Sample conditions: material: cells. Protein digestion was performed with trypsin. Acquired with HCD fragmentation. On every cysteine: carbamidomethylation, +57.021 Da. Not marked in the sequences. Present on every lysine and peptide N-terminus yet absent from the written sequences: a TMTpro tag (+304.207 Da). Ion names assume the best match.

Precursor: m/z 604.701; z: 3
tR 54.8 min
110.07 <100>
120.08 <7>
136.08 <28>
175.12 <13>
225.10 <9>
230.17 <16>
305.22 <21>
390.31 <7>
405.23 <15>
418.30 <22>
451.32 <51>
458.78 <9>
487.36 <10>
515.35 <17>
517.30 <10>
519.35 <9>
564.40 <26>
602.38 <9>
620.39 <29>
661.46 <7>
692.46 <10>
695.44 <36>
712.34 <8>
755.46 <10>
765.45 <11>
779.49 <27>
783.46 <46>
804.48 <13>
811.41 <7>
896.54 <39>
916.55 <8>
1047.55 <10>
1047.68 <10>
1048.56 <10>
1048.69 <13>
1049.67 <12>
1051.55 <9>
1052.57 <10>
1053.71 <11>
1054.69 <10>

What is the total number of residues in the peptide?
10 residues in total.

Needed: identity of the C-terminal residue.
The residue is lysine (K).

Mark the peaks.
- y1, 451.32
- y2, 564.40
- y3, 692.46
- y4, 779.49
- y5, 916.55
- y5++, 458.78
- b1, 418.30
- b2, 519.35
- b3, 620.39
- b4, 783.46
- b5, 896.54
- b6++, 517.30
- b3-H2O, 602.38
- b4-H2O, 765.45
- a1, 390.31
- a4, 755.46
- internal HS, 225.10
- H immonium, 110.07
- Y immonium, 136.08
- cleaved tag, 305.22

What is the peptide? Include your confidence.
LTTYLHSQLK (0.99)

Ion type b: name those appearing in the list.
b1, b2, b3, b4, b5 and b6.

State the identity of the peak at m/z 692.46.
m/z 692.46 corresponds to y3, i.e. the last 3 residues (QLK), charge 1+.

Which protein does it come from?
Protein WWC2 (WWC2, Q6AWC2), residues 419 to 428.